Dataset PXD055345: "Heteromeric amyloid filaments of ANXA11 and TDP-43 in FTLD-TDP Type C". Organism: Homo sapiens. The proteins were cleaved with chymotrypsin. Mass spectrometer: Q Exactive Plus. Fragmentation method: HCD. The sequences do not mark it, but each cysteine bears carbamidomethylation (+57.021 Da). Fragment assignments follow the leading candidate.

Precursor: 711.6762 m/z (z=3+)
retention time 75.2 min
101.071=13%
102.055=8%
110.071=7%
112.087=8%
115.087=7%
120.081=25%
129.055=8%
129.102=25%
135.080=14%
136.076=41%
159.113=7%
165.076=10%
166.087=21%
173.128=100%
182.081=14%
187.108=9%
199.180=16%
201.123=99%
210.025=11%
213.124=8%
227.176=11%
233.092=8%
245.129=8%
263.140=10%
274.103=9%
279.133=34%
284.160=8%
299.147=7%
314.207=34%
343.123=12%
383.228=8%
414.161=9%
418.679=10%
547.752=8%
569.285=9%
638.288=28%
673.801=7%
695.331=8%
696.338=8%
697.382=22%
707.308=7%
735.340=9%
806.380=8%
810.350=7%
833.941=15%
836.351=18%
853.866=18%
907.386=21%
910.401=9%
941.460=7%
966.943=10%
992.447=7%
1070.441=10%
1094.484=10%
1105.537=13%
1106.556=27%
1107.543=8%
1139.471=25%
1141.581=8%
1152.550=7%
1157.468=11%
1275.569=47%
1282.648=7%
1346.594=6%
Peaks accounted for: imm(E) 102.055, imm(H) 110.071, imm(Y) 136.076, a2 173.128, y1 182.081, IL-CO internal 199.180, b2 201.123, IL internal 227.176, IM internal 245.129, SDA internal 274.103, b3 314.207, y11++ 638.288, y12++ 673.801, y6 806.380, y15++ 810.350, y16++ 853.866, y17++ 910.401, y18++ 966.943, y8 992.447, b12 1141.581, y11 1275.569, y12 1346.594
Ranked matches:
- TVILSDASAPGEGEHKIMDY | very likely
Mods: none
Calculated mass: 2132.0096 Da
Mass error: -1.3 ppm
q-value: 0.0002
Protein match: 5'-3' exoribonuclease 2 (XRN2, Q9H0D6)
Organism: Homo sapiens
Measured neutral mass: 2132.007 Da
Stretches of unproven order: T1-V2, D6-S8, P10-E12, G13-E14, H15-D19